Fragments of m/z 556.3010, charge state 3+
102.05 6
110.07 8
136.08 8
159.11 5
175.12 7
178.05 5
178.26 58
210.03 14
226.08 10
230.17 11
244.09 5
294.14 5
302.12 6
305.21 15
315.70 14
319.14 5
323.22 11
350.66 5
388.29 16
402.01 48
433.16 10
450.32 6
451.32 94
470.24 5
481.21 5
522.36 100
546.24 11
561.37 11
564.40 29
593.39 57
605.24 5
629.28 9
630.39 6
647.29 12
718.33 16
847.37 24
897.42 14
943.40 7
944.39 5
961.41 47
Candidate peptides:
  LPM[+15.9949]GMTAENLAAK[+304.2071], 50%
  LPMGM[+15.9949]TAENLAAK[+304.2071], 40%
  LP[+15.9949]MGMTAENLAAK[+304.2071], 5%
The doubt is over which residue is modified.
Explained peaks (best match): 522.36 y2 | 451.32 y1 | 593.39 y3 | 961.41 b9 | 847.37 b8 | 718.33 b7 | 305.21 intact tag | 897.42 b9-CH4SO | 647.29 b6 | 546.24 b5 | 226.08 EN-H2O internal | 433.16 PM[+15.9949]GM internal | 629.28 b6-H2O | 943.40 b9-H2O | 302.12 PM[+15.9949]G internal | 102.05 immonium E | 244.09 EN internal | 944.39 b9-NH3 | 605.24 PM[+15.9949]GMTA internal

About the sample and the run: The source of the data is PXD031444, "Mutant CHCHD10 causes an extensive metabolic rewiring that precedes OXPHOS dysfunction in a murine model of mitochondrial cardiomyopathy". The biological source of the sample is Mus musculus. Conditions of this sample: material: heart. Protease for the digest: trypsin. Acquired on Orbitrap Fusion Lumos with HCD.